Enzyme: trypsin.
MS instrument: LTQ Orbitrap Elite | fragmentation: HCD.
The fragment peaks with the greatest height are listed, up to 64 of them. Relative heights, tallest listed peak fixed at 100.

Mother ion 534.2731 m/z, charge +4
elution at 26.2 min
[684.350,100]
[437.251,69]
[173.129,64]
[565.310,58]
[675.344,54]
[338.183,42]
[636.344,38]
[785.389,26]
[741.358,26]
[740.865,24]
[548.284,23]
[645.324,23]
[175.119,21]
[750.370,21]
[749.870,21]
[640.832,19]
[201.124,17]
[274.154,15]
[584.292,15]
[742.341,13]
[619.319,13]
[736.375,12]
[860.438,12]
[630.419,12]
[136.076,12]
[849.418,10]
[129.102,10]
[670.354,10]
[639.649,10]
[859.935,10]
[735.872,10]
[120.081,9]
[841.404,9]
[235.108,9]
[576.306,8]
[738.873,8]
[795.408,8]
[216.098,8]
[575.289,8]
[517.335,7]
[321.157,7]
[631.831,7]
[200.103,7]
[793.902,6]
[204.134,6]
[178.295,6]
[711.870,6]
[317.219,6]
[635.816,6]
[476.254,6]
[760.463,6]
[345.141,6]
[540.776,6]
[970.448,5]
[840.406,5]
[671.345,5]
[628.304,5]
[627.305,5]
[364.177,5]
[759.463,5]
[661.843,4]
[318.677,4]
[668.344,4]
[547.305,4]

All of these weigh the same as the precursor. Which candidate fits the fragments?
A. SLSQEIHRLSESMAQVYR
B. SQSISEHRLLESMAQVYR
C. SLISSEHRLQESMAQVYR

A, which is SLSQEIHRLSESMAQVYR.

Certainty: very high
Fragment matches:
| m/z | ion |
|---|---|
| 136.076 | immonium Y |
| 173.129 | a2 |
| 175.119 | y1 |
| 200.103 | int. AQ |
| 201.124 | b2 |
| 216.098 | int. SQ |
| 318.677 | y5++ |
| 321.157 | y2-NH3 |
| 338.183 | y2 |
| 345.141 | int. SQE |
| 437.251 | y3 |
| 476.254 | b8++ |
| 548.284 | y4-NH3 |
| 565.310 | y4 |
| 619.319 | y5-NH3 |
| 631.831 | b11-H2O++ |
| 636.344 | y5 |
| 640.832 | b11++ |
| 645.324 | y16+++ |
| 675.344 | b12-H2O++ |
| 684.350 | b12++ |
| 738.873 | y12++ |
| 740.865 | b13-H2O++ |
| 741.358 | b13-NH3++ |
| 749.870 | b13++ |
| 750.370 | b13++ 13C |
| 785.389 | b14++ |
| 795.408 | b7 |
| 840.406 | b15-H2O++ |
| 849.418 | b15++ |
| 859.935 | y14++ |
| 860.438 | y14++ 13C |